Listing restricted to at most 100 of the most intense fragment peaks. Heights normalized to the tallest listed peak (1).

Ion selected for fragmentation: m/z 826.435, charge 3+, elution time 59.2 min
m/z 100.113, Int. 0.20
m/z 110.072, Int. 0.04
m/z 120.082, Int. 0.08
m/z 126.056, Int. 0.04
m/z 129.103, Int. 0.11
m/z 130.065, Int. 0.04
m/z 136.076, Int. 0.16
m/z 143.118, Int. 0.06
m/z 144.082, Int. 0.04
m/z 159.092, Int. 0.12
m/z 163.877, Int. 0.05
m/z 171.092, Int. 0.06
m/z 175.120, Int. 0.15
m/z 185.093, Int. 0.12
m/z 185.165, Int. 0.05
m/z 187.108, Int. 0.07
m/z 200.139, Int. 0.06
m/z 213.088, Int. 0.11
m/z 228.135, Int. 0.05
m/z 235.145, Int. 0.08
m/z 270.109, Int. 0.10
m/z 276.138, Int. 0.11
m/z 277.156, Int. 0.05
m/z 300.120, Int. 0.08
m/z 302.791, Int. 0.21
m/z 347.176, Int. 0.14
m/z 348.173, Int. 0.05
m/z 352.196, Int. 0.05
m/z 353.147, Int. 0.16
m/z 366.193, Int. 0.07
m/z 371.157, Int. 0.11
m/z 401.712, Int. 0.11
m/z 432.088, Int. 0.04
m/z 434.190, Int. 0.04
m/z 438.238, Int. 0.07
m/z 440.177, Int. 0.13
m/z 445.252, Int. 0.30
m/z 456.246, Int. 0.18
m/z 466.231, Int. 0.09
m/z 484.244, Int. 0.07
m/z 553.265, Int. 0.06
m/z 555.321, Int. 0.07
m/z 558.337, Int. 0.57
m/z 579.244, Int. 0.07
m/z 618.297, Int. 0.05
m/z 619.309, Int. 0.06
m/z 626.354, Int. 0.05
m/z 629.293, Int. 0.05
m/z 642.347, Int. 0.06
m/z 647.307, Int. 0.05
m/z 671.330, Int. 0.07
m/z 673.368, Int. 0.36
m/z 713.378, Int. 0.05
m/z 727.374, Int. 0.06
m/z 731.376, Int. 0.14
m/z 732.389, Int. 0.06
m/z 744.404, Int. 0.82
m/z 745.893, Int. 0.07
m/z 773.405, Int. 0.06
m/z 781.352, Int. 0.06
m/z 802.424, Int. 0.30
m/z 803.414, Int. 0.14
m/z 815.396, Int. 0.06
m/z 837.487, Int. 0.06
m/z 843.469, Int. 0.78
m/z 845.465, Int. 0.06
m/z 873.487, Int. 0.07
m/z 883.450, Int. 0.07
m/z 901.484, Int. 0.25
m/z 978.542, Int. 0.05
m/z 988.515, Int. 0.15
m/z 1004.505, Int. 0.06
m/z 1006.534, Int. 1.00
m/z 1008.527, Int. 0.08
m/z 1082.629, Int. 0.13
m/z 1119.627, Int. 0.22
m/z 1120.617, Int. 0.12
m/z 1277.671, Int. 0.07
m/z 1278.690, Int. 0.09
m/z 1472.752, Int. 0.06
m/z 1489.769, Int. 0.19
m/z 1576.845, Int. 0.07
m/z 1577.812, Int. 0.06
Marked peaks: y1 at 175.120 | y4 at 445.252 | y5 at 558.337 | y6 at 673.368 | y7 at 744.404 | y8 at 843.469 | y9 at 1006.534 | y10 at 1119.627 | y14 at 1489.769 | b2 at 276.138 | b3 at 347.176 | b6 at 618.297 | b7 at 731.376 | b7++ at 366.193 | b8 at 802.424 | b8++ at 401.712 | b9 at 901.484 | b10 at 988.515 | y7-NH3 at 727.374 | y14-NH3 at 1472.752 | y20-H2O++ at 1008.527 | b9-CH4SO at 837.487 | b14-NH3++ at 671.330 | a9 at 873.487 | int. PS at 185.093 | int. VS at 187.108 | int. KA at 200.139 | int. PD at 213.088 | int. PDG at 270.109 | int. LY at 277.156 | int. SPD at 300.120 | int. PDGT at 371.157 | int. PSSLA at 456.246 | int. PDGTL at 484.244 | int. PDGTLY at 647.307 | immonium Y at 136.076
Candidates, best first:
1) M(+15.99)KAPSSLAVSPDGTLYVADLGNVR 0.99
Monoisotopic mass: 2476.2632 Da
Bond coverage: 15 of 23
Observed mass: 2476.283 Da

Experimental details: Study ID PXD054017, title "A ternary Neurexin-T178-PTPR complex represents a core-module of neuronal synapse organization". Organisms in this study: Mus musculus and Rattus norvegicus. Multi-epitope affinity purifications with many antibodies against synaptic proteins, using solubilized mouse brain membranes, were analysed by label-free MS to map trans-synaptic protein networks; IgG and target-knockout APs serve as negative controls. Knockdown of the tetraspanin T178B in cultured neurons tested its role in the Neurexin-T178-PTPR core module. The proteins were cleaved with trypsin. Ions fragmented via HCD.